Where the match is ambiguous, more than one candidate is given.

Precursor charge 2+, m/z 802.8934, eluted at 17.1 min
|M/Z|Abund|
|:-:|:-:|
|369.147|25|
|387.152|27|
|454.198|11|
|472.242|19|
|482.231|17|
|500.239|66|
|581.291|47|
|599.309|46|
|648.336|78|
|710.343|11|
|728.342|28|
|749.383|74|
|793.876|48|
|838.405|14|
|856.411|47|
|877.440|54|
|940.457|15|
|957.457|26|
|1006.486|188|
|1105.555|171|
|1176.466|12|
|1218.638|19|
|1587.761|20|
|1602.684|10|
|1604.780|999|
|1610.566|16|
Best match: EGAEIVEQTGSETVR
ID confidence: fairly confident, 90%
Alternatives: none close
Elemental formula: C65H109N19O28; Precursor mass error: +2.1 ppm; Bonds covered: 6 of 14; Observed mass: 1603.772 Da; Residues the ladder does not order: E1-E4, G10-R15
Marked peaks: b4-H2O = 369.147 | b4 = 387.152 | a5 = 472.242 | b5-H2O = 482.231 | b5 = 500.239 | b6-H2O = 581.291 | b6 = 599.309 | y6 = 648.336 | b7-H2O = 710.343 | b7 = 728.342 | y7 = 749.383 | b8-H2O = 838.405 | b8 = 856.411 | y8 = 877.440 | b9 = 957.457 | y9 = 1006.486 | y10 = 1105.555 | y11 = 1218.638 | p = 1604.780

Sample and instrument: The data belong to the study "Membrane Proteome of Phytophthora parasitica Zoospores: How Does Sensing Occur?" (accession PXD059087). The specimen is from Phytophthora nicotianae. Protein digestion was performed with trypsin. Measured on timsTOF Pro.